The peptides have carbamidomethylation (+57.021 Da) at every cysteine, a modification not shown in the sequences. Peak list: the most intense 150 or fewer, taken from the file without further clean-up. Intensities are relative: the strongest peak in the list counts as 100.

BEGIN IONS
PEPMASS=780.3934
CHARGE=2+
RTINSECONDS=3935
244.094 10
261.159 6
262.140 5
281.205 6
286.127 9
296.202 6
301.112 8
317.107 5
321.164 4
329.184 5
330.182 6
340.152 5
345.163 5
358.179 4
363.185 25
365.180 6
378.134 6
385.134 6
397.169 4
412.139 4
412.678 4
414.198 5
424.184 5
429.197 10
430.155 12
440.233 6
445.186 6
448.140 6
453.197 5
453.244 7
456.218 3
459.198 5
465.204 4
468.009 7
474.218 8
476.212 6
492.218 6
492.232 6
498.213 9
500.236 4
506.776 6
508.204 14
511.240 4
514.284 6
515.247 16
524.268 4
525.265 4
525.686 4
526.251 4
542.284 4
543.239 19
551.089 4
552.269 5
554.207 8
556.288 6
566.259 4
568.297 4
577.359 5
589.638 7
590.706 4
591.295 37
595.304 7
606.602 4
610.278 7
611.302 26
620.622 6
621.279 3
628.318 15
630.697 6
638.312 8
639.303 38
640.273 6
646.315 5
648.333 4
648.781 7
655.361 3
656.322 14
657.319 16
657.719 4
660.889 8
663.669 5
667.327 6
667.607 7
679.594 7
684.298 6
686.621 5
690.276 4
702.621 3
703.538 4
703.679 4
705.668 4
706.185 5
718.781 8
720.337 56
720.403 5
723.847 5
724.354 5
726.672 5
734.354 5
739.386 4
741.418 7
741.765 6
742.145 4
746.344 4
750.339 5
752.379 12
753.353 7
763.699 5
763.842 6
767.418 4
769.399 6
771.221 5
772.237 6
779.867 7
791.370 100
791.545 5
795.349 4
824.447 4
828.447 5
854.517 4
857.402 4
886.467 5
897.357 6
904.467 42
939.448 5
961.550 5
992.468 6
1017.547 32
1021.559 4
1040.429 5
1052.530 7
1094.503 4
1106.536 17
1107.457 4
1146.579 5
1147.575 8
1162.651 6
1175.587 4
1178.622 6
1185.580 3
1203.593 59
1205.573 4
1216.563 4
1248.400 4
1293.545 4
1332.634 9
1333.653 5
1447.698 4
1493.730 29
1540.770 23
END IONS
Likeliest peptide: INEGELIAEVETDK (0.99)
Mods: none; Chemical formula: C66H110N16O27; Calculated monoisotopic mass: 1558.7726 Da; Error: -0.2 ppm; Explained intensity: 43%; Cleavages seen: 12 of 13; Protein's organism: Bos taurus
Annotation: 791.370: y7, 1203.593: y11, 720.337: y6, 904.467: y8, 639.303: b6-NH3, 591.295: y5, 1017.547: y9, 363.185: y3, 543.239: b5, 515.247: a5, 656.322: b6, 430.155: int NEGE, 752.379: b7-NH3, 429.197: int EGEL, 1332.634: y12, 301.112: int NEG, 638.312: b6-H2O, 474.218: y4-H2O, 492.232: y4, 769.399: b7, 329.184: a3, 724.354: y13(2+) iso1, 340.152: b3-NH3, 414.198: b4, 262.140: y2, 886.467: y8-H2O, 723.847: y13(2+), 1146.579: y10, 397.169: b4-NH3, 1185.580: y11-H2O

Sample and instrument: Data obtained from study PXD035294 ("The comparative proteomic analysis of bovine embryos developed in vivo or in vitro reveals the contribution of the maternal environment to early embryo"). Source species: Bos taurus. The peptides result from digestion with trypsin. Measured on timsTOF.